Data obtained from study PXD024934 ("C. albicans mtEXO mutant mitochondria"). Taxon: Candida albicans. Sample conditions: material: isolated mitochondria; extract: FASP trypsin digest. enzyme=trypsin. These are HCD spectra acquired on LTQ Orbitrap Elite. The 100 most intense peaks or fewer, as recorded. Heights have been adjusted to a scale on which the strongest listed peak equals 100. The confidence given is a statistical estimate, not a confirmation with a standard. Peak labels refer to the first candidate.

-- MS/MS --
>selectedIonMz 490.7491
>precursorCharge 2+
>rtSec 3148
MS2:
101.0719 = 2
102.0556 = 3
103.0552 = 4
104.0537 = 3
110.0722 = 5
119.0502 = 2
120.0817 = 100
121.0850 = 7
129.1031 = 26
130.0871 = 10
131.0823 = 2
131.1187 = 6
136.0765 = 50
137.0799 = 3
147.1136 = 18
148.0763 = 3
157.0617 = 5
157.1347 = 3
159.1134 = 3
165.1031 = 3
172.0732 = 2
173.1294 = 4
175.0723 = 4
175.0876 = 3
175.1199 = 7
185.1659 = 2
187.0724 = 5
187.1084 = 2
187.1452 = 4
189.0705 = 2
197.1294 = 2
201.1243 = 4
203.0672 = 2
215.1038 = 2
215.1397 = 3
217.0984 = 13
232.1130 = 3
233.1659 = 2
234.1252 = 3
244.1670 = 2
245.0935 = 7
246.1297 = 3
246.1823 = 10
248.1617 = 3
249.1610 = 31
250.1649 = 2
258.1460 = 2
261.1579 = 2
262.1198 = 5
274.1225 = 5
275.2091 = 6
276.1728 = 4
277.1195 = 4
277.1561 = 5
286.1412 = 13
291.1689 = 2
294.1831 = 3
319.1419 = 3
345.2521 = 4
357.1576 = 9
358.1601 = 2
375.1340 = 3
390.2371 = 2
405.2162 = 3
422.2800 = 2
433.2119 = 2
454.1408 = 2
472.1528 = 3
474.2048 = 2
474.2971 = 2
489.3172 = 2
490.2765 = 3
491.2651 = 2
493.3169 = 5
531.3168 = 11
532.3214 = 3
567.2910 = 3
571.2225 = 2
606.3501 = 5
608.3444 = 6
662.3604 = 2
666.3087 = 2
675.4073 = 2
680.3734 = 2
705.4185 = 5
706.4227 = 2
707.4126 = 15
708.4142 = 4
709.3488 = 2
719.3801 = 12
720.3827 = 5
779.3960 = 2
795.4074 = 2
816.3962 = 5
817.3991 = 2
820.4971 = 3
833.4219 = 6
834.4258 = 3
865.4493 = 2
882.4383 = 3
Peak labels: 102.0556 -> imm(E) | 104.0537 -> imm(M) | 120.0817 -> imm(F) | 121.0850 -> imm(F) 13C | 129.1031 -> y1-18 | 130.0871 -> y1-17 | 147.1136 -> y1 | 234.1252 -> a2 | 245.0935 -> b2-17 | 246.1823 -> y2 | 262.1198 -> b2 | 286.1412 -> int(GEV) | 319.1419 -> b3 | 345.2521 -> y3 | 375.1340 -> int(GMGE) | 474.2971 -> y4 | 531.3168 -> y5 | 532.3214 -> y5 13C | 662.3604 -> y6 | 719.3801 -> y7 | 720.3827 -> y7 13C | 816.3962 -> y8-17 | 817.3991 -> y8-17 13C | 833.4219 -> y8 | 834.4258 -> y8 13C
First choice: FNGMGEVVK
P(correct): 0.99
Other candidates: nothing close
Formula: C43H69N11O13S; Mass error: +4.0 ppm; Intensity explained: 44%; Bond coverage: 8 of 8; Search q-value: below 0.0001; Protein match: Mitochondrial thiamine pyrophosphate carrier 1 (CAALFM_CR05480WA, A0A1D8PT04); Position in protein: 139-147; Taxon: Candida albicans; Neutral mass: 979.484 Da